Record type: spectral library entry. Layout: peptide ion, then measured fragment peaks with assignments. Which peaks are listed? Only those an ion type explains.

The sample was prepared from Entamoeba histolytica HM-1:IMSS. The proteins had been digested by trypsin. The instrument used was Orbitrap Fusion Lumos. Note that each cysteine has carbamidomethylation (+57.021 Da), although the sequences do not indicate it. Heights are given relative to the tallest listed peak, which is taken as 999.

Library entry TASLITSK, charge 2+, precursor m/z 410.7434
86.096/341 "immonium L/I",
129.102/163 "y1-18",
130.086/88 "y1-17",
145.097/999 "a2",
147.113/189 "y1",
173.092/386 "b2",
173.128/85 "internal SL-28",
187.144/277 "internal IT-28",
197.128/51 "internal IT-18",
201.123/101 "internal SL",
215.139/61 "internal IT",
234.145/168 "y2",
242.114/45 "b3-18",
317.183/54 "y3-18",
335.192/341 "y3",
448.277/191 "y4",
561.360/90 "y5",
648.392/510 "y6",
719.429/122 "y7"
Chance of being right: 99%

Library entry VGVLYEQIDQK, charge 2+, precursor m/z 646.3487
136.076/222 "immonium Y",
147.113/165 "y1",
157.097/331 "b2",
185.165/132 "internal VL-28",
213.160/81 "internal VL",
249.160/117 "internal LY-28",
256.166/653 "b3",
257.161/83 "y2-18",
258.109/56 "internal EQ",
258.145/185 "y2-17",
270.181/132 "internal GVL",
275.172/255 "y2",
277.155/81 "internal LY",
293.113/61 "internal YE",
341.255/133 "a4",
357.178/71 "internal QID",
369.250/69 "b4",
390.199/299 "y3",
421.172/141 "internal YEQ",
433.245/55 "internal GVLY",
503.284/175 "y4",
534.255/110 "internal LYEQ",
613.334/53 "y5-18",
614.317/70 "y5-17",
631.341/177 "y5",
742.372/79 "y6-18",
760.383/477 "y6",
923.446/999 "y7",
1036.530/601 "y8",
1135.597/60 "y9",
1192.621/224 "y10"
Chance of being right: 99%

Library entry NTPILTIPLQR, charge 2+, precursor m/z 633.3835
175.119/107 "y1",
183.149/639 "internal PI-28",
187.144/49 "internal LT-28",
188.103/262 "a2",
211.144/426 "internal PI",
215.139/48 "internal LT",
216.098/156 "b2",
295.140/48 "b3-18",
324.228/130 "internal PIL",
425.276/82 "internal TPIL",
496.287/89 "y4-17",
513.314/568 "y4",
525.837/113 "y9(2+)",
626.398/213 "y5",
727.445/709 "y6",
840.529/999 "y7",
953.613/220 "y8",
1050.665/641 "y9"
Chance of being right: 99%

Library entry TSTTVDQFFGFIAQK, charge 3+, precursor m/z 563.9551
161.092/153 "a2",
173.128/171 "internal TV-28",
177.102/90 "internal FG-28",
189.087/135 "b2",
201.124/145 "internal TV",
205.097/131 "internal FG",
244.093/141 "internal DQ",
257.161/110 "y2-18",
258.145/198 "y2-17",
272.124/104 "b3-18",
275.171/180 "y2",
318.181/174 "internal GFI",
346.209/483 "y3",
352.166/144 "internal FFG",
373.172/178 "b4-18",
459.293/253 "y4",
472.241/143 "b5-18",
606.361/126 "y5",
663.382/999 "y6",
715.325/89 "b7-18",
733.335/93 "b7",
810.450/539 "y7",
957.515/105 "y8"
Chance of being right: 99%

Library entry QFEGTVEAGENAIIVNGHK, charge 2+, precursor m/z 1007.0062
248.139/609 "a2",
258.124/236 "b2-18",
259.108/322 "b2-17",
276.134/419 "b2",
284.172/213 "y2",
341.194/428 "y3",
388.149/250 "b3-17",
405.177/320 "b3",
455.236/481 "y4",
545.235/249 "b5-18",
546.219/429 "b5-17",
554.304/521 "y5",
644.303/239 "b6-18",
667.388/521 "y6",
773.345/190 "b7-18",
965.552/238 "y9",
997.999/288 "p-18(2+)",
998.497/660 "p-17(2+)",
1151.615/679 "y11",
1205.628/187 "y12-17",
1216.517/216 "b12-17",
1222.653/638 "y12",
1223.646/786 "y12 isotope",
1334.673/297 "y13-17",
1351.695/724 "y13",
1352.688/999 "y13 isotope",
1450.764/307 "y14",
1451.758/416 "y14 isotope",
1608.833/218 "y16",
1609.828/334 "y16 isotope"
Chance of being right: 99%